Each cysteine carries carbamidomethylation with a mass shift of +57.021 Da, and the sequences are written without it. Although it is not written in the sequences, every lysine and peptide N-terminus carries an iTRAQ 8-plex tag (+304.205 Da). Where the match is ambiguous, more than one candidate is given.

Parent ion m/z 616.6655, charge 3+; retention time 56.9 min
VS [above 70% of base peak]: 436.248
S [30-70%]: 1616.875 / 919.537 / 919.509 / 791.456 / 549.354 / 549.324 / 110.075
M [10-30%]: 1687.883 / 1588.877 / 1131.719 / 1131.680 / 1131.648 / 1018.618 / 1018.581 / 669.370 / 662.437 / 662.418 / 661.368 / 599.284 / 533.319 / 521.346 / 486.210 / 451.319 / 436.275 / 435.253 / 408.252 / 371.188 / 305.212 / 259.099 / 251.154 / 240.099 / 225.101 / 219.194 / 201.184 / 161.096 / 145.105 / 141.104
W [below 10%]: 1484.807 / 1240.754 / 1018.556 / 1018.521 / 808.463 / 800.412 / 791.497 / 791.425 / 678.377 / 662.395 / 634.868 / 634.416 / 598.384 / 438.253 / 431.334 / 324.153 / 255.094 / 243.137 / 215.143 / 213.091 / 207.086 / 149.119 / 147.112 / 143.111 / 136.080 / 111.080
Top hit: MILEQVLHSFNAAA 0.99
Theoretical neutral mass: 1846.9918 Da
Error: -9.3 ppm
Intensity explained: 46%
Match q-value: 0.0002
Order taken from the database: F10-N11
Ions assigned: b1 at 436.248, b2 at 549.324, b3 at 662.418, b4 at 791.456, b5 at 919.509, b6 at 1018.581, b7 at 1131.680, b8^2 at 634.868, b9^2 at 678.377, b11 at 1616.875, b12 at 1687.883, b9-H2O^2 at 669.370, b10-H2O at 1484.807, b11-NH3^2 at 800.412, a1 at 408.252, a2 at 521.346, a3 at 634.416, a11 at 1588.877, int(LEQ) at 371.188, cleaved tag at 305.212

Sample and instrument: Source organism: Arachis hypogaea. The sample: run type: fraction series; material: shell; extract: high-pH reversed-phase peptide fraction; itraq channels: mixed treatment conditions. Proteins were proteolysed with trypsin. The measurements were made on TripleTOF 5600.